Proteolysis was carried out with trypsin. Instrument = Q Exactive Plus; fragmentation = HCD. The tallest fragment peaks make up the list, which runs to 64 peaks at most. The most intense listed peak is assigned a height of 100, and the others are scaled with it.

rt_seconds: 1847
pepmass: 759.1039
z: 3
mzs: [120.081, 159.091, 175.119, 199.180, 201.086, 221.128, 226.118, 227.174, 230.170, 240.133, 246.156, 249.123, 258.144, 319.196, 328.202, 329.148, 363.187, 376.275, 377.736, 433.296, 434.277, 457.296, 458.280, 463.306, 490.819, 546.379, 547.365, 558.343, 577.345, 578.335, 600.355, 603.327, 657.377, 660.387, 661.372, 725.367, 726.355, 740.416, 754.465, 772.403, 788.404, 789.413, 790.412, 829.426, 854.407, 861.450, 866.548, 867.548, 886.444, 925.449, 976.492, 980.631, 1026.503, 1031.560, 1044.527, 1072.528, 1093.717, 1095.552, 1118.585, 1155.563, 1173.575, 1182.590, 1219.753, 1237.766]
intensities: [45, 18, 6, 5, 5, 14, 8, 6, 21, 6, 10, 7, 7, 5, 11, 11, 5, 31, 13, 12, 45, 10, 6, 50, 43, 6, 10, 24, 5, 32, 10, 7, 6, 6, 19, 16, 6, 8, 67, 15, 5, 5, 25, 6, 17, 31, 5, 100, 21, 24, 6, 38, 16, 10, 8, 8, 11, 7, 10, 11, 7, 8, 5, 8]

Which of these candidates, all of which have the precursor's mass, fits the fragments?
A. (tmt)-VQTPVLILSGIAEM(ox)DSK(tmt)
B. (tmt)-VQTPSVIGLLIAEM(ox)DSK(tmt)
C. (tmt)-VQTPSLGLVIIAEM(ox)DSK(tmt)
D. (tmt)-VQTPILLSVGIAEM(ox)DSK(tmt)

The answer is A, (tmt)-VQTPVLILSGIAEM(ox)DSK(tmt).

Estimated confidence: secure, 99%
Annotation: 199.180 is internal LI-CO, 201.086 is internal AE, 227.174 is internal LI, 230.170 is cleaved tag, 240.133 is internal LSG-H2O, 258.144 is internal LSG, 363.187 is y4²⁺, 376.275 is y1, 457.296 is b2, 463.306 is y2, 558.343 is b3, 578.335 is y3, 661.372 is y4-CH4SO, 725.367 is y4, 754.465 is b5, 790.412 is y5-CH4SO, 854.407 is y5, 861.450 is y6-CH4SO, 867.548 is b6, 925.449 is y6, 980.631 is b7, 1031.560 is y8-CH4SO, 1093.717 is b8, 1095.552 is y8, 1118.585 is y9-CH4SO, 1182.590 is y9, 1219.753 is b10-H2O, 1237.766 is b10